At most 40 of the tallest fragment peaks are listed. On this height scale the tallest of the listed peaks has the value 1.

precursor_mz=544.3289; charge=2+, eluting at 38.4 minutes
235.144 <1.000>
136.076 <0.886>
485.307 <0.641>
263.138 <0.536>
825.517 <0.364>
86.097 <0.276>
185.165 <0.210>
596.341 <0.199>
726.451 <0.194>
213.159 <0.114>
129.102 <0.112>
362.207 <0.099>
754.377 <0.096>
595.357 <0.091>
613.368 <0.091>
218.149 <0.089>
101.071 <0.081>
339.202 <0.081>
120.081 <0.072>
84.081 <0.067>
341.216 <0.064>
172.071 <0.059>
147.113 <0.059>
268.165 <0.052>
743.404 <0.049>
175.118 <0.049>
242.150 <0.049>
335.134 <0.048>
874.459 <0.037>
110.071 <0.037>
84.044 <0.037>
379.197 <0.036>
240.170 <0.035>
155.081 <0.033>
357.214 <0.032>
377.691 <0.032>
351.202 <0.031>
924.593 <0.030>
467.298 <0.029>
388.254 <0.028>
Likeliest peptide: YVVIQPGIAK
Conf.: 0.99
Chemical formula: C52H86N12O13
Cleavages seen: 8 of 9
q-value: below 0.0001
Residues the ladder does not order: G7-I8
Assigned peaks:
84.044  Q-NH3 immonium
84.081  K-NH3 immonium
86.097  L/I immonium
101.071  Q immonium
129.102  y1-H2O
136.076  Y immonium
147.113  y1
155.081  int. PG
185.165  int. VI-CO
213.159  int. VI
218.149  y2
235.144  a2
242.150  int. IQ
263.138  b2
268.165  int. PGI
339.202  int. IQP
341.216  int. VIQ
362.207  b3
388.254  y4
485.307  y5
596.341  y6-NH3
613.368  y6
726.451  y7
825.517  y8
924.593  y9

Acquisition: Sample origin: Maribacter sp. MAR_2009_72. The sample: strain: MAR_2009_72 (DSM 29384); material: cells; medium: HaHa_100V with 0.3 g/L casamino acids; treatment: galactose; dose: 2 g/L; time: harvest at OD600 0.25. Digestion of the proteins employed trypsin. Mass spectrometer Q Exactive HF, fragmentation HCD.